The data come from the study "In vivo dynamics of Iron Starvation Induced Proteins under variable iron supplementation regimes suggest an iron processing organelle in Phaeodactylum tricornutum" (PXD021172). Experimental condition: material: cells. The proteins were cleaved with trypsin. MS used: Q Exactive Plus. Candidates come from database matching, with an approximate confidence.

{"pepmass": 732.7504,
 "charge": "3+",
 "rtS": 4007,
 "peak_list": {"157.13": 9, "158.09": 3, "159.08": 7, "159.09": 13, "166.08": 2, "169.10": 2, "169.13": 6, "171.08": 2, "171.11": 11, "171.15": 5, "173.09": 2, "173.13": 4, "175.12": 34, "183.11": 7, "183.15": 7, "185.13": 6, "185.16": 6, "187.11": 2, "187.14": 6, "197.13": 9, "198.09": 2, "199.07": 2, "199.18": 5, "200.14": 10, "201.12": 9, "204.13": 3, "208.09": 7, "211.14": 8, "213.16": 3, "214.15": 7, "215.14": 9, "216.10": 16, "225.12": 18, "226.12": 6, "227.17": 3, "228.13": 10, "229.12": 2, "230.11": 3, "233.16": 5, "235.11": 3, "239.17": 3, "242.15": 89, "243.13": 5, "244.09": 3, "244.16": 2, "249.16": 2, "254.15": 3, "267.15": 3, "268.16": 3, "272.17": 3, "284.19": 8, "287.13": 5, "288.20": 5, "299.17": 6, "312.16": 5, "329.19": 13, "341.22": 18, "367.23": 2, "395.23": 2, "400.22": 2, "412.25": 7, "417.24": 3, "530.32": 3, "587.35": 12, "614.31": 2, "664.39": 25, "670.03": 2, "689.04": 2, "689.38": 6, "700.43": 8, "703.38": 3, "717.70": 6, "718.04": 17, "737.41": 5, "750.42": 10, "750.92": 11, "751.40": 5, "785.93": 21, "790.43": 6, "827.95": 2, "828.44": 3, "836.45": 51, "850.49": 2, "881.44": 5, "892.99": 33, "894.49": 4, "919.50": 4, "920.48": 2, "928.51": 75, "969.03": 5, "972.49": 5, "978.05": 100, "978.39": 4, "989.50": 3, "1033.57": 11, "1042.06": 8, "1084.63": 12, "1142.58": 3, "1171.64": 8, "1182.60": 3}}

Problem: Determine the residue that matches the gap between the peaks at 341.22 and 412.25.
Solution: The interval measures 71.03 and matches alanine (A), residue mass 71.04.

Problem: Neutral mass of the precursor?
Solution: In daltons, 2195.229, from (m/z − 1.00728) × 3.

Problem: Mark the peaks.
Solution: 175.12 [y_1+], 417.24 [y_3+], 530.32 [y_4+], 587.35 [y_5+], 700.43 [y_6+], 1084.63 [y_10+], 664.39 [y_12++], 750.42 [y_14++], 785.93 [y_15++], 836.45 [y_16++], 892.99 [y_17++], 928.51 [y_18++], 978.05 [y_19++], 242.15 [b_2+], 341.22 [b_3+], 412.25 [b_4+], 158.09 [y_1-NH3+], 287.13 [y_2-NH3+], 400.22 [y_3-NH3+], 1033.57 [y_20-NH3++], 225.12 [b_2-NH3+], 395.23 [b_4-NH3+], 214.15 [a_2+], 157.13 [AL-CO internal], 171.11 [VA internal], 173.09 [TA internal], 173.13 [SI-CO internal], 183.11 [SI-H2O internal], 185.13 [AL internal], 187.14 [LT-CO internal], 197.13 [LT-H2O internal], 199.18 [IL-CO internal], 200.14 [QV-CO internal], 201.12 [SI internal], 215.14 [LT internal], 227.17 [IL internal], 228.13 [QV internal], 230.11 [TAG internal], 243.13 [LE internal], 244.09 [AGD internal], 284.19 [VAL internal], 299.17 [QVA internal], 750.92 [y_14++ iso1]

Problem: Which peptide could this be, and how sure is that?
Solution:
  IQVALTAGDRSPSSILGLLER 99%

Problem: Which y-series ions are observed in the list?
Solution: y1, y3, y4, y5, y6, y10, y12, y14, y15, y16, y17, y18 and y19.